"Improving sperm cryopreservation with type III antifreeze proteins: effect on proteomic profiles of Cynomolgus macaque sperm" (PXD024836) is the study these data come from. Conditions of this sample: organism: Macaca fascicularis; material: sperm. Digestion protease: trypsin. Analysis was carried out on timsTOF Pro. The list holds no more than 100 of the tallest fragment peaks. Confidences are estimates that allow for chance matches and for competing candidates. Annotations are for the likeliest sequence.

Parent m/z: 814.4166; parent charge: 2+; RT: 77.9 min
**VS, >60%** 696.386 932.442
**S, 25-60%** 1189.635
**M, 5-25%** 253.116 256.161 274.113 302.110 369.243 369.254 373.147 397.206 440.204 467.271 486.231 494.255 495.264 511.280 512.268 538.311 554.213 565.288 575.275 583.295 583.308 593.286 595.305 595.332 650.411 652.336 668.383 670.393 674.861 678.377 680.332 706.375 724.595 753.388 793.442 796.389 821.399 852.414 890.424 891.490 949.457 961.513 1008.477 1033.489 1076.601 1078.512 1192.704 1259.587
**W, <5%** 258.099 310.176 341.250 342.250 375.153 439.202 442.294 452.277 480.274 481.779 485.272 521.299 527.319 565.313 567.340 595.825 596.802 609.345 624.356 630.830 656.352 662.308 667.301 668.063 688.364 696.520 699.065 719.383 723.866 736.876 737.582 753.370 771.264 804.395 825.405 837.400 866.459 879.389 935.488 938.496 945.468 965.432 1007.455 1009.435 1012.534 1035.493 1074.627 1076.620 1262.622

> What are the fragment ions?
253.116 y2
439.202 y3
554.213 y4
667.301 y5
932.442 y8
1033.489 y9
1259.587 y11
256.161 b3
369.254 b4
595.332 b6
696.386 b7
793.442 b8
961.513 b10
1074.627 b11
1189.635 b12
678.377 b7-H2O
341.250 a4
373.147 int(DWA)
397.206 int(PAID)
486.231 int(AIDW)
494.255 int(PPAID)
593.286 int(PETPPA)
680.332 int(PPAIDW)

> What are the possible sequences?
* LAALPETPPAIDWAY: confident, 99%

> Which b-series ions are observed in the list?
b3, b4, b6, b7, b8, b10, b11 and b12.

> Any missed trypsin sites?
No missed sites.

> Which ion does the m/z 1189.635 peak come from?
m/z 1189.635: b12, the first 12 residues (LAALPETPPAID), charge 1+.